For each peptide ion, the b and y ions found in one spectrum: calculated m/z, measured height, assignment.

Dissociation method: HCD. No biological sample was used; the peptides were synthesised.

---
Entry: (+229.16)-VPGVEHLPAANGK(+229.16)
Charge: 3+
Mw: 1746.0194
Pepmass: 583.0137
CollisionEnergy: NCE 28
peakList:
  329.239: 4  # b1
  376.276: 1  # y1
  393.737: 45  # y6^2
  424.745: 100  # b6^2
  433.297: 5  # y2
  450.279: 7  # y7^2
  481.287: 42  # b7^2
  529.813: 1  # b8^2
  547.340: 5  # y3
  565.332: 3  # b9^2
  582.381: 1  # b4
  600.851: 2  # b10^2
  618.377: 5  # y4
  689.414: 2  # y5
  709.901: 1  # y12^2
  711.424: 9  # b5
  786.467: 29  # y6
  848.483: 4  # b6
  961.567: 5  # b7

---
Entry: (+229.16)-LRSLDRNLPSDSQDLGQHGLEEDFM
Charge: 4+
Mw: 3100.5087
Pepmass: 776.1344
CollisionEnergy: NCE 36
peakList:
  150.058: 74  # y1
  297.127: 30  # y2
  343.254: 8  # b1
  407.753: 13  # b5^2
  461.275: 3  # b10^3
  485.803: 3  # b6^2
  499.355: 4  # b2
  499.618: 32  # b11^3
  528.628: 3  # b12^3
  542.825: 7  # b7^2
  571.314: 9  # b13^3
  599.367: 9  # b8^2
  609.657: 49  # b14^3
  647.352: 5  # b15^3
  647.893: 3  # b9^2
  666.359: 14  # b16^3
  691.409: 3  # b10^2
  709.045: 18  # b17^3
  748.923: 100  # b11^2
  754.731: 30  # b18^3
  773.738: 78  # b19^3
  792.439: 5  # b12^2
  811.433: 17  # b20^3
  814.498: 14  # b5
  854.447: 29  # b21^3
  856.468: 4  # b13^2
  897.461: 13  # b22^3
  913.982: 71  # b14^2
  935.804: 68  # b23^3
  970.524: 9  # b15^2
  999.034: 21  # b16^2
  1063.064: 46  # b17^2
  1131.593: 5  # b18^2

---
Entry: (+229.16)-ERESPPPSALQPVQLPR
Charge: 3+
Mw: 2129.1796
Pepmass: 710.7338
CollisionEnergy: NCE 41
peakList:
  175.119: 18  # y1
  258.161: 12  # b2^2
  272.172: 28  # y2
  322.682: 8  # b3^2
  355.221: 2  # y6^2
  359.213: 5  # b1
  366.198: 13  # b4^2
  385.256: 10  # y3
  414.724: 20  # b5^2
  463.251: 75  # b6^2
  511.777: 21  # b7^2
  513.314: 17  # y4
  515.314: 6  # b2
  555.293: 55  # b8^2
  590.812: 44  # b9^2
  612.383: 15  # y5
  644.357: 6  # b3
  647.354: 16  # b10^2
  651.880: 4  # y12^2
  709.436: 100  # y6
  711.383: 19  # b11^2
  731.389: 11  # b4
  759.909: 1  # b12^2
  809.444: 2  # b13^2
  828.441: 1  # b5
  837.494: 19  # y7
  925.494: 2  # b6
  950.578: 12  # y8
  1021.615: 8  # y9
  1108.647: 12  # y10
  1180.616: 11  # b9
  1205.700: 21  # y11
  1293.700: 5  # b10
  1302.753: 7  # y12
  1399.806: 4  # y13
  1421.759: 2  # b11
  1486.838: 1  # y14

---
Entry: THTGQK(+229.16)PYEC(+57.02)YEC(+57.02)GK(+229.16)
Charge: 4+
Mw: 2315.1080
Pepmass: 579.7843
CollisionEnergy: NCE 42
peakList:
  188.642: 2  # y1^2
  217.152: 2  # y2^2
  239.114: 91  # b2
  297.168: 8  # y3^2
  327.189: 2  # b7^3
  340.162: 14  # b3
  376.276: 43  # y1
  397.183: 1  # b4
  433.297: 100  # y2
  441.753: 49  # b6^2
  490.280: 4  # b7^2
  525.242: 5  # b5
  571.811: 10  # b8^2
  593.328: 85  # y3
  636.333: 14  # b9^2
  716.348: 6  # b10^2
  722.370: 22  # y4
  882.500: 6  # b6
  885.434: 3  # y5

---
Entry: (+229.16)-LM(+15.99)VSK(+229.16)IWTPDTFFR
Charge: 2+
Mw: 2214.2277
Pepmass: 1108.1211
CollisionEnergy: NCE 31
peakList:
  175.119: 26  # y1
  322.187: 5  # y2
  343.254: 23  # b1
  469.256: 7  # y3
  490.290: 8  # b2
  570.303: 100  # y4
  589.358: 8  # b3
  666.909: 4  # b7^2
  676.390: 3  # b4
  770.430: 5  # y10^2
  782.383: 37  # y6
  813.946: 5  # y11^2
  863.480: 4  # y12^2
  883.431: 15  # y7
  936.998: 5  # y13^2
  1033.648: 11  # b5
  1069.510: 27  # y8
  1146.732: 13  # b6
  1182.594: 13  # y9
  1332.811: 9  # b7
  1433.859: 7  # b8
  1626.884: 7  # y11
  1645.939: 13  # b10

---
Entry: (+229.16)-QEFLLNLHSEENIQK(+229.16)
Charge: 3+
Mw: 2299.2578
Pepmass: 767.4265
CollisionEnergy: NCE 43
peakList:
  120.081: 15  # imm(F)
  358.229: 34  # b1
  376.276: 50  # y1
  430.756: 3  # y5^2
  487.271: 71  # b2
  504.334: 47  # y2
  612.851: 3  # b8^2
  617.418: 16  # y3
  634.340: 100  # b3
  656.367: 2  # b9^2
  731.461: 11  # y4
  747.424: 93  # b4
  860.504: 49  # y5
  974.551: 54  # b6
  989.547: 6  # y6
  1076.578: 9  # y7
  1087.635: 10  # b7
  1213.637: 2  # y8

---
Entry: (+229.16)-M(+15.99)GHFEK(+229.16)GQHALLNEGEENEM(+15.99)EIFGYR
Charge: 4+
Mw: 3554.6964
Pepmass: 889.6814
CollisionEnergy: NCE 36
peakList:
  175.119: 22  # y1
  286.147: 2  # b3^2
  338.182: 8  # y2
  377.206: 3  # b1
  395.204: 38  # y3
  421.230: 3  # b7^3
  424.202: 1  # b5^2
  434.227: 2  # b2
  463.917: 15  # b8^3
  509.603: 84  # b9^3
  533.282: 100  # b10^3
  542.272: 59  # y4
  570.977: 54  # b11^3
  602.831: 3  # b6^2
  608.671: 16  # b12^3
  631.342: 6  # b7^2
  646.686: 20  # b13^3
  655.356: 37  # y5
  689.700: 14  # b14^3
  695.371: 38  # b8^2
  708.707: 12  # b15^3
  751.721: 11  # b16^3
  763.901: 28  # b9^2
  784.399: 38  # y6
  794.735: 11  # b17^3
  799.419: 37  # b10^2
  832.750: 10  # b18^3
  855.961: 22  # b11^2
  875.764: 7  # b19^3
  903.776: 4  # y21^3
  912.503: 16  # b12^2
  931.434: 18  # y7
  969.525: 11  # b13^2
  1034.046: 5  # b14^2
  1060.477: 11  # y8
  1062.557: 5  # b15^2
  1127.078: 5  # b16^2
  1174.520: 14  # y9
  1191.599: 4  # b17^2
  1303.562: 10  # y10
  1489.626: 9  # y12
  1732.712: 2  # y14

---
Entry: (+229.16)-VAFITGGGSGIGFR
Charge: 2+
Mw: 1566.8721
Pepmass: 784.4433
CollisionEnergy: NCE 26
peakList:
  175.119: 25  # y1
  322.187: 2  # y2
  329.239: 100  # b1
  379.209: 7  # y3
  400.276: 61  # b2
  492.293: 2  # y4
  547.344: 58  # b3
  549.314: 4  # y5
  636.346: 2  # y6
  660.428: 50  # b4
  693.368: 4  # y7
  750.389: 9  # y8
  761.476: 27  # b5
  807.411: 34  # y9
  875.519: 6  # b7
  908.458: 62  # y10
  1019.572: 6  # b9
  1021.543: 38  # y11
  1076.594: 13  # b10
  1168.611: 41  # y12
  1189.678: 16  # b11
  1239.648: 79  # y13

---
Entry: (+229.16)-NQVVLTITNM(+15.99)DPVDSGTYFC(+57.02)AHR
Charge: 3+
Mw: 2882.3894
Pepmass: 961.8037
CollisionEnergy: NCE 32
peakList:
  175.119: 40  # y1
  472.272: 30  # b2
  543.246: 20  # y4
  571.340: 60  # b3
  670.409: 100  # b4
  690.314: 40  # y5
  705.317: 60  # y12^2
  762.830: 10  # y13^2
  783.493: 90  # b5
  836.348: 10  # y14^2
  853.377: 30  # y6
  884.540: 100  # b6
  954.425: 20  # y7
  997.624: 40  # b7
  1011.447: 40  # y8
  1098.672: 20  # b8
  1213.505: 60  # y10
  1312.574: 10  # y11
  1409.627: 60  # y12
  1474.777: 10  # b11
  1524.654: 10  # y13

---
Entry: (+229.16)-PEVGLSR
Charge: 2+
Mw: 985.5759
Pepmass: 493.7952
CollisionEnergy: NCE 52
peakList:
  175.119: 96  # y1
  262.151: 17  # y2
  327.223: 2  # b1
  375.235: 3  # y3
  432.257: 13  # y4
  456.266: 100  # b2
  531.325: 27  # y5
  555.334: 24  # b3
  612.355: 44  # b4
  660.367: 2  # y6